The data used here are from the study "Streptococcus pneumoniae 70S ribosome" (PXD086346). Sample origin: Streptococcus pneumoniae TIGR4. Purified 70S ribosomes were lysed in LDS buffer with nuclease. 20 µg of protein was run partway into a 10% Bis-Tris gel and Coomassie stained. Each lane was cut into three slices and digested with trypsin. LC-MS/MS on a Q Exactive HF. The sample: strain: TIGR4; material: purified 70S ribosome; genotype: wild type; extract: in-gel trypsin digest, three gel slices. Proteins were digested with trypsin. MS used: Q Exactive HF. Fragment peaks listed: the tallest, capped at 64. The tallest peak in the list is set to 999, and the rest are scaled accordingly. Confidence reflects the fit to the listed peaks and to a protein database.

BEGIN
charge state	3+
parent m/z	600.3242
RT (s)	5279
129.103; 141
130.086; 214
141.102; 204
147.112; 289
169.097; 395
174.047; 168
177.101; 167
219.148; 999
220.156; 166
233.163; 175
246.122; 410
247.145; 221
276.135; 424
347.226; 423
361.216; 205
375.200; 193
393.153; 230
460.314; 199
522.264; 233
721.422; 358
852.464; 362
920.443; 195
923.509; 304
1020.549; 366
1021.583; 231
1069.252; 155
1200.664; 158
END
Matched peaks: 147.11 -> y(1)+ +K, 347.23 -> y(3)+ +TV, 460.31 -> y(4)+ +I, 721.42 -> y(6)+ +NF, 361.22 -> y(6)++, 852.46 -> y(7)+ +M, 923.51 -> y(8)+ +A, 1020.55 -> y(9)+ +P, 247.15 -> b(2)+ +FV, 375.20 -> b(4)+ +AG, 522.26 -> b(5)+ +F, 129.10 -> y(1)-H2O+, 130.09 -> y(1)-NH3+, 219.15 -> a(2)+, 141.10 -> internal PA-CO, 169.10 -> internal PA, 276.14 -> internal AGF
Proposed peptide: FVAGFIGSPAMNFITVK [0.99]
Calculated mass: 1797.9488 Da
Mass error: +1.1 ppm
Explained intensity: 73%
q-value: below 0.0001
Species: Streptococcus pneumoniae
Observed mass: 1797.951 Da